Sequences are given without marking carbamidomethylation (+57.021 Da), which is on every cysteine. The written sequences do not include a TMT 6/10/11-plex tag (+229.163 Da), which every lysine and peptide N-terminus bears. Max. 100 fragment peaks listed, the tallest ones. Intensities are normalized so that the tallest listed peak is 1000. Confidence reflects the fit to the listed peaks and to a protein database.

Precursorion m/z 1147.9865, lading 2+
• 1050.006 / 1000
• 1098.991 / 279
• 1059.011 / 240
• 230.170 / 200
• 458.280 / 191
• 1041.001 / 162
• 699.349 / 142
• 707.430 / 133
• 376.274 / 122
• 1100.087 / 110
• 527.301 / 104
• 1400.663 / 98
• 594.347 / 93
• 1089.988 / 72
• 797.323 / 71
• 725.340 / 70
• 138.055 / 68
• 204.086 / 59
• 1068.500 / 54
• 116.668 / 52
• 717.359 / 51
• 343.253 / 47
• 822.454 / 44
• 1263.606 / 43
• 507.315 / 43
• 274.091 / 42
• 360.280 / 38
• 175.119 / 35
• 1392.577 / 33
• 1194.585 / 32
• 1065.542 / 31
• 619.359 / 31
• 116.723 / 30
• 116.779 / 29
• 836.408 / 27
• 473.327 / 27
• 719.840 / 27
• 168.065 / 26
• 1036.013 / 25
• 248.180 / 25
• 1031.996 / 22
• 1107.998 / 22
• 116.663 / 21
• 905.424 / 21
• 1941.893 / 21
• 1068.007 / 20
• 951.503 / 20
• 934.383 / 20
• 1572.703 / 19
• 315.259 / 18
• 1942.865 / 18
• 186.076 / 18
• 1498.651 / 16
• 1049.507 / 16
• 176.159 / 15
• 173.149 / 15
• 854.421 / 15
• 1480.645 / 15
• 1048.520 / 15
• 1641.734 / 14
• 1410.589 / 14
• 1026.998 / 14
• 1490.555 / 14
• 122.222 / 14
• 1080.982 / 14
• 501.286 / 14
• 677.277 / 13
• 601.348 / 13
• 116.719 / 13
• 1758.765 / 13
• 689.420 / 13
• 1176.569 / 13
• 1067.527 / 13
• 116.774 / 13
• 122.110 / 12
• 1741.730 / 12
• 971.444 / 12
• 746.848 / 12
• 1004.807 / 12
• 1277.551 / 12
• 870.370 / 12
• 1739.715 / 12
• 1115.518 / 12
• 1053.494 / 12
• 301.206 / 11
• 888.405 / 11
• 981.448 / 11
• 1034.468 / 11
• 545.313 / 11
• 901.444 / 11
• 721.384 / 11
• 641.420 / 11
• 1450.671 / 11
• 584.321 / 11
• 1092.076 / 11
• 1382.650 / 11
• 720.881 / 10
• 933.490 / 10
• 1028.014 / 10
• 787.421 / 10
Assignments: intact tag (230.170) | a1 (315.259) | b1 (343.253) | y1 (376.274) | b2 (458.280) | y2 (507.315) | b3-H3PO4 (527.301) | b4-H3PO4 (584.321) | y3 (594.347) | y4-H2O (689.420) | b5-H3PO4 (699.349) | y4 (707.430) | b5 (797.323) | y5 (822.454) | b6-H3PO4 (836.408) | y6-H2O (933.490) | b6 (934.383) | y6 (951.503) | y7-NH3 (1048.520) | y7 (1065.542) | p-H3PO4++ (1098.991) | y8-H2O (1176.569) | y8 (1194.585) | y9-H3PO4 (1263.606) | y10-H3PO4 (1400.663) | b11-H3PO4 (1490.555) | y10 (1498.651) | y12-H3PO4 (1572.703) | y13-H3PO4 (1739.715)
Best candidate: LDS[Phospho]GDHS[Phospho]ENEDISMK
Assignment confidence: 0.99
Formula: C82[13C]8H147N21[15N]2O40P2S
Theoretical neutral mass: 2293.9581 Da
Precursor error: +0.2 ppm
Share of listed intensity explained: 39%
Bond coverage: 12 of 14
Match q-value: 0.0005
Source protein: PDS5 cohesin-associated factor B (pds5b, A0A0R4IP12)
Measured neutral mass: 2293.958 Da

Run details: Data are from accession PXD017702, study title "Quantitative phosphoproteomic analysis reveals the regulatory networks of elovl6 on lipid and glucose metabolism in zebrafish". The sample derives from Danio rerio. The study asks how loss of the fatty acid elongase elovl6 rewires lipid and glucose metabolism in zebrafish liver. Livers of wild-type and elovl6 knockout fish (three fish pooled per sample, three samples per genotype) were analysed by transcriptomics, TMT proteomics and TMT phosphoproteomics. These runs are high-pH fractions of one TMT-labelled, phosphopeptide-enriched pool holding both genotypes. Recorded for this sample: material: liver; extract: IMAC phosphopeptide enrichment; tmt mix: wild type and elovl6 knockout livers. For digestion, trypsin was used. Acquisition details: instrument Q Exactive Plus, fragmentation HCD.